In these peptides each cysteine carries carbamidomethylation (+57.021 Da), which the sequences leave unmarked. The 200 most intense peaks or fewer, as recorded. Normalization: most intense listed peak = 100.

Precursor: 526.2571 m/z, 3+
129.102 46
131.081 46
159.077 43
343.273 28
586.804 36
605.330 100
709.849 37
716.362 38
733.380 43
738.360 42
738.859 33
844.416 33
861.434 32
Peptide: TGGGDQSLQQGEGSKK (0.90)
Modifications: none | Mass error: +0.4 ppm | Share of listed intensity explained: 95% | Observed mass: 1575.749 Da | Order not shown by the fragments: G3-L8, G11-K16
Interpreted peaks: 129.10 -> y1-H2O+ | 131.08 -> a2+ | 159.08 -> b2+ | 586.80 -> y11-NH3++ | 605.33 -> y6+ | 709.85 -> y14++ | 716.36 -> y7-NH3+ | 733.38 -> y7+ | 738.36 -> y15++ | 738.86 -> y15++ isotope | 844.42 -> y8-NH3+ | 861.43 -> y8+

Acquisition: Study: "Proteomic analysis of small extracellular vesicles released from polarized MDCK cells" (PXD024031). The biological source of the sample is Canis lupus familiaris. The sample: strain: MDCK; material: small extracellular vesicles (100,000 g pellet) from conditioned medium; medium: culture medium without fetal bovine serum. The proteins had been digested by trypsin. Spectra from Q Exactive.